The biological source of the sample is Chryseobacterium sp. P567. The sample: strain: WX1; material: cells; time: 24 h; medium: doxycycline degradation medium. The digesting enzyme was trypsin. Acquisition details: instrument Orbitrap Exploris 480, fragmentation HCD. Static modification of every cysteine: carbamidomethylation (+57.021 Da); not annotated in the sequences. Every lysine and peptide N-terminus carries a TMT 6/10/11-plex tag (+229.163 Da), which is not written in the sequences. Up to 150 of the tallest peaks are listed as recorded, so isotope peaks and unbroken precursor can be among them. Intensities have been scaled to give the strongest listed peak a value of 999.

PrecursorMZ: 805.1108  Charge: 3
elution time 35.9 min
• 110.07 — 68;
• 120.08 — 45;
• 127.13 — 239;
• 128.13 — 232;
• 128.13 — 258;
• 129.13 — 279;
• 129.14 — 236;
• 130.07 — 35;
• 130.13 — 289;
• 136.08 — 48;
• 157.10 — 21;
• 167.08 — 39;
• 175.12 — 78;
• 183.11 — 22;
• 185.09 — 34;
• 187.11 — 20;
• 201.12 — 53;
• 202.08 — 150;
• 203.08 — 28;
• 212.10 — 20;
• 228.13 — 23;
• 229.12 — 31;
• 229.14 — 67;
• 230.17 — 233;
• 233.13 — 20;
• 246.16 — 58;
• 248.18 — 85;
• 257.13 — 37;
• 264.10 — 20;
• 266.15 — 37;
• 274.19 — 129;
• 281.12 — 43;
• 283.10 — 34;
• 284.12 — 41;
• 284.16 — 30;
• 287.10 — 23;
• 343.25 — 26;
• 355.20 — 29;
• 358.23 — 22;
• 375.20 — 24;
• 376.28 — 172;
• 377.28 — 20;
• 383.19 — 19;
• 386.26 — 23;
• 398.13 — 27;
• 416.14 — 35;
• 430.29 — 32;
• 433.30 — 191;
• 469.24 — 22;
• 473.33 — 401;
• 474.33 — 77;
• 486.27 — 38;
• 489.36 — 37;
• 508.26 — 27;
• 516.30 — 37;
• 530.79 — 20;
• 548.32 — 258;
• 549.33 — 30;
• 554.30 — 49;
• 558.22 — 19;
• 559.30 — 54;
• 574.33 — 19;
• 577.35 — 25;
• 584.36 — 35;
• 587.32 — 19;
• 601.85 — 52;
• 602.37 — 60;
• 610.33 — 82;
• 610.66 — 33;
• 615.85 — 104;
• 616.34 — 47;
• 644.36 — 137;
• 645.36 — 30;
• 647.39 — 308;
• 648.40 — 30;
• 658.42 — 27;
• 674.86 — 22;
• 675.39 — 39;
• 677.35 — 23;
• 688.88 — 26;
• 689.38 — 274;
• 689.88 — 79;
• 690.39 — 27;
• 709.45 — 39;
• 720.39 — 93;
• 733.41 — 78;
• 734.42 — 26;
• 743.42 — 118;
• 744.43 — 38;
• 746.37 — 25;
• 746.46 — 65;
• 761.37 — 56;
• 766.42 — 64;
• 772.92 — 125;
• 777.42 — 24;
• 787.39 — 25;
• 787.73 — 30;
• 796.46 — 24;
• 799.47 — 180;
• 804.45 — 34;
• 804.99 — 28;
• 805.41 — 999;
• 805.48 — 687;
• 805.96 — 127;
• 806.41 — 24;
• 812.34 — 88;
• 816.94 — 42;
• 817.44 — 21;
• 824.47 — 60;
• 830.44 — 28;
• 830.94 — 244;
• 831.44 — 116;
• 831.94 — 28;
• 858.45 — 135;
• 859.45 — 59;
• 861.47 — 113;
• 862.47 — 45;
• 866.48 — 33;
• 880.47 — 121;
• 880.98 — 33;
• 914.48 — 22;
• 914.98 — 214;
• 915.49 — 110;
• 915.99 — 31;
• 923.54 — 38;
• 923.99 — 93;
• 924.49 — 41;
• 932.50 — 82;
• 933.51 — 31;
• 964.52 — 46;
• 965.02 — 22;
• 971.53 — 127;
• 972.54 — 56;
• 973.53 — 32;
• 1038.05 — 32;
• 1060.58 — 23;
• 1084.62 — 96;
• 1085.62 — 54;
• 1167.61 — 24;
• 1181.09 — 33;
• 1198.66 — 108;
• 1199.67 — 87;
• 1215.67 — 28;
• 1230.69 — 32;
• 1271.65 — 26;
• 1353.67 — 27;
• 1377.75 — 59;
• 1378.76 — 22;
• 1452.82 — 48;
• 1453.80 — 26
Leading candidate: QSAQVN[+0.9840]LLNPSVAGAMEPK
Confidence: 65%
Other contenders: QSAQVN[+0.9840]ILNPSVAGAMEPK 30%
Measured neutral mass: 2412.311 Da
Peak identities for the leading candidate: 473.33 = y2 | 130.13 = reporter ion | 129.13 = reporter ion | 128.13 = reporter ion | 127.13 = reporter ion | 129.14 = reporter ion | 230.17 = cleaved tag | 128.13 = reporter ion | 376.28 = y1 | 644.36 = b4 | 858.45 = b6 | 971.53 = b7 | 743.42 = b5 | 861.47 = y6 | 1198.66 = b9 | 1084.62 = b8 | 1199.67 = b9 iso1 | 932.50 = y7 | 733.41 = y4 | 474.33 = y2 iso1 | 602.37 = y3 | 859.45 = b6 iso1 | 972.54 = b7 iso1 | 1085.62 = b8 iso1 | 862.47 = y6 iso1 | 744.43 = b5 iso1 | 516.30 = b3 | 266.15 = int(PSV-H2O) | 584.36 = y3-H2O | 933.51 = y7 iso1 | 284.16 = int(PSV) | 645.36 = b4 iso1 | 355.20 = int(PSVA) | 734.42 = y4 iso1 | 228.13 = int(VAG) | 358.23 = b1 | 377.28 = y1 iso1